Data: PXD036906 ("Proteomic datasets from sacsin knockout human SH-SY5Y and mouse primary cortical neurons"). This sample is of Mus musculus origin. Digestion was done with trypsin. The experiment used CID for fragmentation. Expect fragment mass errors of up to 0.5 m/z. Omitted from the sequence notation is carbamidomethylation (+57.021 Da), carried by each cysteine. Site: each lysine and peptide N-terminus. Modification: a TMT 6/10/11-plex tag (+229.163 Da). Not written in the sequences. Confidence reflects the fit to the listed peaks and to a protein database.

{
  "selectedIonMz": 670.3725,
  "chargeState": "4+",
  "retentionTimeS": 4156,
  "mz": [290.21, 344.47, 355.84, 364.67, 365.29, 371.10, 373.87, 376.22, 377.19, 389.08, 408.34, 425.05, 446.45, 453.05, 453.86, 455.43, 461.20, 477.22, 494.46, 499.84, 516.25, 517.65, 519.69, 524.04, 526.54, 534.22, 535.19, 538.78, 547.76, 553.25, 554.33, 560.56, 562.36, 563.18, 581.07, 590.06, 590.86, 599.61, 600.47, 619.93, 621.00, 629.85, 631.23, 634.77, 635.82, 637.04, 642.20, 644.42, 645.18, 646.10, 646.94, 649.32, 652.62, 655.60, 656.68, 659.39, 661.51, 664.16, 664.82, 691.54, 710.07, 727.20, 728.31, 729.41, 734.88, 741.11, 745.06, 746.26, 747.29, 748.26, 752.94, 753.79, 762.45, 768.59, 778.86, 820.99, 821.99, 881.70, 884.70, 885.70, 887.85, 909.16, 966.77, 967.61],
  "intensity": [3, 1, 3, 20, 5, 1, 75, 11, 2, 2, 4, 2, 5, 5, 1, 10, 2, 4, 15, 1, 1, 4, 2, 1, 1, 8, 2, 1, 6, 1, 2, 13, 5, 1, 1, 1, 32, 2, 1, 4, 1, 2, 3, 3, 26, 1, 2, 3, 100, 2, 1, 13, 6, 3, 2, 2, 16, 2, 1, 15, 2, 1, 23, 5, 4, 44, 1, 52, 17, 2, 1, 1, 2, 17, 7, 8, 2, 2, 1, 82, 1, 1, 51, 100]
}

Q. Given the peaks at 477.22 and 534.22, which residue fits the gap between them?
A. The gap amounts to 57.00; the matching residue is glycine (G) at residue mass 57.02.

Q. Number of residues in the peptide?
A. 17 amino acid residues.

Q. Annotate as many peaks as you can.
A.
* 376.22 = y1
* 477.22 = y2
* 534.22 = y3
* 649.32 = y4
* 746.26 = y5
* 373.87 = y5^2
* 455.43 = y6^2
* 762.45 = y11^2
* 408.34 = b3^2
* 691.54 = b8^2
* 820.99 = b10^2
* 885.70 = b11^2
* 966.77 = b12^2
* 631.23 = y4-H2O
* 728.31 = y5-H2O
* 741.11 = b9^2 or y15^3
* 377.19 = y1+i
* 535.19 = y3+i
* 747.29 = y5+i

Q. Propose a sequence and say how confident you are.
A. DIKPENLLVCEYPDGTK
Confidence: 99%

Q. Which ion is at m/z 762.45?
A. The ion y11^2 gives the peak at m/z 762.45; it corresponds to the last 11 residues (LLVCEYPDGTK), charge 2+.

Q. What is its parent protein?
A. Serine/threonine-protein kinase DCLK2 (Dclk2, Q6PGN3), residues 514 to 530.

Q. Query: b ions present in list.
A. b3, b8, b10, b11 and b12.

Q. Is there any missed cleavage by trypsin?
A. Missed sites: 0.